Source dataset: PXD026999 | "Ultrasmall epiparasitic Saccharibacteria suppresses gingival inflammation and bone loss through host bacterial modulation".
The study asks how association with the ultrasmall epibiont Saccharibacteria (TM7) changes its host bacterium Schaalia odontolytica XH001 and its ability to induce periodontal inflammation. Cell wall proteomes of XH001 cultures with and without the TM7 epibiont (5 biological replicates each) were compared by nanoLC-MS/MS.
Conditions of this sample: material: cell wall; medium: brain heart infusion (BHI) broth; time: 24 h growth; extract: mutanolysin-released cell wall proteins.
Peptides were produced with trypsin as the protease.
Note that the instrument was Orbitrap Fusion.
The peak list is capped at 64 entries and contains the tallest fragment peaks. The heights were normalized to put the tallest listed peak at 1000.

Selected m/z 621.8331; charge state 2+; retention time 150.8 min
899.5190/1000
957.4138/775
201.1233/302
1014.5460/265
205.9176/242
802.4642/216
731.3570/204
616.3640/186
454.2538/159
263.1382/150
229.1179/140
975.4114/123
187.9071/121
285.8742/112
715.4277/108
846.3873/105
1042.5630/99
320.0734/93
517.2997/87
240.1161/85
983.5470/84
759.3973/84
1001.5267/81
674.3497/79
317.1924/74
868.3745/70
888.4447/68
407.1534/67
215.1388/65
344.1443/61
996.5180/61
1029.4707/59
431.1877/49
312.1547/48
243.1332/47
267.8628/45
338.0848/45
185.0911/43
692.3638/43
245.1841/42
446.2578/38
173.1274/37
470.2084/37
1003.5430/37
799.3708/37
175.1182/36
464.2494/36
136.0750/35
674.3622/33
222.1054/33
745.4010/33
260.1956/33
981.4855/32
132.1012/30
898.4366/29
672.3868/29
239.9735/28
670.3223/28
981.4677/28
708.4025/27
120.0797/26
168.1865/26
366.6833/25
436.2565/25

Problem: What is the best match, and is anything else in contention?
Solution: DLDPSVVAGELK, firm, 99%

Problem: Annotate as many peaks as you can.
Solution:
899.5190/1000 [y9]
957.4138/775 [n/a]
201.1233/302 [a2]
1014.5460/265 [y10]
205.9176/242 [n/a]
802.4642/216 [y8]
731.3570/204 [n/a]
616.3640/186 [y6]
454.2538/159 [n/a]
263.1382/150 [n/a]
229.1179/140 [b2]
975.4114/123 [n/a]
187.9071/121 [n/a]
285.8742/112 [n/a]
715.4277/108 [y7]
846.3873/105 [n/a]
1042.5630/99 [n/a]
320.0734/93 [n/a]
517.2997/87 [y5]
240.1161/85 [n/a]
983.5470/84 [n/a]
759.3973/84 [n/a]
1001.5267/81 [n/a]
674.3497/79 [n/a]
317.1924/74 [n/a]
868.3745/70 [n/a]
888.4447/68 [n/a]
407.1534/67 [n/a]
215.1388/65 [n/a]
344.1443/61 [b3]
996.5180/61 [n/a]
1029.4707/59 [n/a]
431.1877/49 [n/a]
312.1547/48 [n/a]
243.1332/47 [n/a]
267.8628/45 [n/a]
338.0848/45 [n/a]
185.0911/43 [n/a]
692.3638/43 [n/a]
245.1841/42 [n/a]
446.2578/38 [y4]
173.1274/37 [n/a]
470.2084/37 [n/a]
1003.5430/37 [n/a]
799.3708/37 [n/a]
175.1182/36 [n/a]
464.2494/36 [n/a]
136.0750/35 [n/a]
674.3622/33 [n/a]
222.1054/33 [n/a]
745.4010/33 [n/a]
260.1956/33 [y2]
981.4855/32 [n/a]
132.1012/30 [n/a]
898.4366/29 [n/a]
672.3868/29 [n/a]
239.9735/28 [n/a]
670.3223/28 [n/a]
981.4677/28 [n/a]
708.4025/27 [n/a]
120.0797/26 [n/a]
168.1865/26 [n/a]
366.6833/25 [n/a]
436.2565/25 [n/a]

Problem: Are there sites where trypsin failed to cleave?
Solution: Zero.